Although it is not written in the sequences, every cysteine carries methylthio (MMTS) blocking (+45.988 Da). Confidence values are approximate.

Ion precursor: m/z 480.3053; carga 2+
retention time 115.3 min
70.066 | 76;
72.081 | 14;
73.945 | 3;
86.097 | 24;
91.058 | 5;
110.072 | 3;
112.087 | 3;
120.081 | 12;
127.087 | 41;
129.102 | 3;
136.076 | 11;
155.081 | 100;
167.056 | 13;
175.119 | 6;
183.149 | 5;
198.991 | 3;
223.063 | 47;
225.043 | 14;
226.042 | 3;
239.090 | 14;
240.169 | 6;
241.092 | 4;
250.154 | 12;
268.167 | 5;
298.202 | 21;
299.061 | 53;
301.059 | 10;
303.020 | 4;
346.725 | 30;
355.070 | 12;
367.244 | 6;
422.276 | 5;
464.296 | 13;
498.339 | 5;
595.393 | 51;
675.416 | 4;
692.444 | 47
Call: unknown
Measured neutral mass: 958.596 Da

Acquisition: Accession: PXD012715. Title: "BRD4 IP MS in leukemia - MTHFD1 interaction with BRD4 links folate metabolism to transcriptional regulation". Organism(s): Homo sapiens. The sample: strain: MV4-11; material: nuclear extract of leukemia cells; treatment: anti-BRD4 pull-down; extract: BRD4 immunopurification, on-bead digest. Protease for the digest: trypsin. Acquisition details: instrument Q Exactive, fragmentation HCD.